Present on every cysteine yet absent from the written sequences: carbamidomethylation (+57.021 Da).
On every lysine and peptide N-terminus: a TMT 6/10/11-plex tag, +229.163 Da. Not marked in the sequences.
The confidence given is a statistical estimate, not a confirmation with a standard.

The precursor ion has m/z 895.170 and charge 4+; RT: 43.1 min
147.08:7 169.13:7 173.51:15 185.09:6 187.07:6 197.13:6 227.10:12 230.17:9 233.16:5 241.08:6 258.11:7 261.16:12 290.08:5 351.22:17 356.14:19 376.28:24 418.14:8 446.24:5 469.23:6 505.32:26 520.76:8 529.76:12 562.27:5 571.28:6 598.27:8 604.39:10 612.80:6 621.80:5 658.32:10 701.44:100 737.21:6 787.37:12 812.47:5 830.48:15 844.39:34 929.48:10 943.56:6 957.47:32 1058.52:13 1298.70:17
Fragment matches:
ion	m/z
y1 +K	376.28
y2 +E	505.32
y3 +V	604.39
y4 +P	701.44
y4^2+	351.22
y5 +E	830.48
y6 +L	943.56
y9 +PEE	1298.70
b2 +ES	446.24
b4 +PD	658.32
b5 +E	787.37
b6 +G	844.39
b7 +I	957.47
b8 +T	1058.52
y5-H2O	812.47
a7	929.48
internal PV-CO	169.13
internal SP	185.09
internal EG	187.07
internal PV	197.13
internal PE	227.10
internal EQ	258.11
internal EC	290.08
internal PEE	356.14
internal CEQ	418.14
internal PEEL	469.23
internal PEELE	598.27
whole tag	230.17
Assignment: ESPDEGITTTEGEGECEQTPEELEPVEK
Probability: 90%
Mods: only the fixed ones
Formula: C143[13C]8H239N33[15N]2O62S
Calculated mass: 3576.6555 Da
Matched intensity: 82%
Protein: Microtubule-associated protein 1B (MAP1B, P46821)
Residues: 890-917
Precursor neutral mass: 3576.651 Da
Specificity: one end was not made by the enzyme

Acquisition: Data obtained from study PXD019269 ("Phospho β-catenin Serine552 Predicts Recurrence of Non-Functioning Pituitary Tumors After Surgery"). Species sampled: Homo sapiens. Conditions of this sample: material: pituitary tumour tissue; clinical group: non-functioning pituitary tumour; extract: TiO2 phosphopeptide enrichment; tmt channels: non-invasive/non-recurrent (126), invasive (127, 129), recurrent (130); fraction: bRPLC fraction 10. Protease: trypsin. For these measurements the instrument was LTQ Orbitrap and fragmentation was done by HCD.